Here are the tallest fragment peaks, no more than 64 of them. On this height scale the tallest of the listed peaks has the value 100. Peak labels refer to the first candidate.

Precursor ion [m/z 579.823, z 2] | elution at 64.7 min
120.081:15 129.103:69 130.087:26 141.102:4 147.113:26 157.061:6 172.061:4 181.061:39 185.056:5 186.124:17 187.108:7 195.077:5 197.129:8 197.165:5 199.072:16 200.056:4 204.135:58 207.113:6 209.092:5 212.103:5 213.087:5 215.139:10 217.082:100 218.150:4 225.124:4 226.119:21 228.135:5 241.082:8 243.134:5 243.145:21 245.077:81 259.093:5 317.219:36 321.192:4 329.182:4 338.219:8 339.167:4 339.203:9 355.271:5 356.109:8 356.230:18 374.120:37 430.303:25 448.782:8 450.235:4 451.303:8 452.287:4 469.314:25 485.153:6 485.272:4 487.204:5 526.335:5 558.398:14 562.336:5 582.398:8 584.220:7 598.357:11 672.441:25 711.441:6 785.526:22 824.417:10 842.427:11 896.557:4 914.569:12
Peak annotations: y(1) +K 147.113, y(2) +G 204.135, y(3) +L 317.219, y(4) +L 430.303, y(5) +K 558.398, y(6) +N 672.441, y(7) +L 785.526, y(8) +E 914.569, b(2) +DE 245.077, b(3) +E 374.120, b(4) +L 487.204, b(7) +NKL 842.427, y(1)-H2O 129.103, y(1)-NH3 130.087, y(2)-H2O 186.124, y(2)-NH3 187.108, y(8)-H2O 896.557, y(8)-H2O^2 448.782, b(3)-H2O 356.109, b(5)-NH3 584.220, b(7)-H2O 824.417, a(2) 217.082, int. EL-CO 215.139, int. EL-H2O 225.124, int. LN 228.135, int. EE-H2O 241.082, int. EL 243.134, int. NK 243.145, int. EE 259.093, int. KLL 355.271, int. LNK 356.230, int. LNKL 469.314, int. ELNK 485.272
Top hit: DEELNKLLGK - 0.99
Mods: none | Elemental formula: C50H87N13O18 | Intensity explained: 75% | Specificity: one end was not made by the enzyme | Order not shown by the fragments: D1-E2

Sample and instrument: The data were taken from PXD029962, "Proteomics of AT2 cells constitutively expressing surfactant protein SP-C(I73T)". Organism: Mus musculus. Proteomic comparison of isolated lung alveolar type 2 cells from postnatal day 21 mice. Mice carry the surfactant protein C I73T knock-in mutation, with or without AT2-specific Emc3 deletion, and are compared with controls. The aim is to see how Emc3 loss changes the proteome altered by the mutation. Conditions of this sample: strain: C57BL/6J; material: isolated lung alveolar type 2 cells; genotype: Sftpc I73T knock-in with Emc3 deletion in AT2 cells (I73T/CreERT;Emc3 flox/flox). The peptides result from digestion with trypsin. Acquisition details: instrument Q Exactive HF, fragmentation HCD.